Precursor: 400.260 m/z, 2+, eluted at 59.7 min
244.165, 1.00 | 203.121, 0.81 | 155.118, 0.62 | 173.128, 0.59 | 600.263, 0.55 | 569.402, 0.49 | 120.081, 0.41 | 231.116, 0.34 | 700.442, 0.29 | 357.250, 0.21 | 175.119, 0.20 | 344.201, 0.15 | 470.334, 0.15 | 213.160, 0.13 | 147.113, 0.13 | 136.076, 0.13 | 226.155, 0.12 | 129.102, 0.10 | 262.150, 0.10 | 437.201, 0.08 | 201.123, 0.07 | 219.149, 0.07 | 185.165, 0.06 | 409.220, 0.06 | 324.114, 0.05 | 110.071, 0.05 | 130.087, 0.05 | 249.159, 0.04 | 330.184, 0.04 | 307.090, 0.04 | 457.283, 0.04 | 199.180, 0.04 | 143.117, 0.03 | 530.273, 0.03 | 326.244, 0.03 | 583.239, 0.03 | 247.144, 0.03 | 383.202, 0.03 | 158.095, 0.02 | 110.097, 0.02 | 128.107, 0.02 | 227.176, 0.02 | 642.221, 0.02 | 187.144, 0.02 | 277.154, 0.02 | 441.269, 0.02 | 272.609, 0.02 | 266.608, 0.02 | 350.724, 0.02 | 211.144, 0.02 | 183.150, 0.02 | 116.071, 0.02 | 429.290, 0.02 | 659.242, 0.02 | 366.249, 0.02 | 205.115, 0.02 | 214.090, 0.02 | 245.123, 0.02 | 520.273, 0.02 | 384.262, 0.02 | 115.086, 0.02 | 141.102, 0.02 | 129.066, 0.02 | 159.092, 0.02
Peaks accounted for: y(1) at 147.113; y(2) at 244.165; y(3) at 357.250; y(4) at 470.334; y(5) at 569.402; y(6) at 700.442; y(6)^2 at 350.724; b(2) at 231.116; b(3) at 330.184; y(1)-18 at 129.102; y(1)-17 at 130.087; y(2)-18 at 226.155; a(2) at 203.121; int(LP-28) at 183.150; int(VI-28) at 185.165; int(IL-28) at 199.180; int(LP) at 211.144; int(VI) at 213.160; int(IL) at 227.176; int(VIL) at 326.244; int(MVI) at 344.201; int(MVIL) at 457.283
Top hit: VMVILPK
P(correct): 0.99
Molecular formula: C38H70N8O8S
Theoretical neutral mass: 798.5037 Da
Cleavages seen: 6 of 6
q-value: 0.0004
Protein match: Acyl-coenzyme A synthetase ACSM3, mitochondrial (Acsm3, Q6SKG1)
Order not fixed by the main ion series: none

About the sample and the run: Species: Rattus norvegicus. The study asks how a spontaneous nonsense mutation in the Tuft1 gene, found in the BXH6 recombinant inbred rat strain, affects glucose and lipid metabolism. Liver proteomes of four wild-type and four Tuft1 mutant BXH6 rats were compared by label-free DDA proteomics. Digestion was done with trypsin. The fragmentation method was HCD, and the measurements were made on Orbitrap Exploris 480.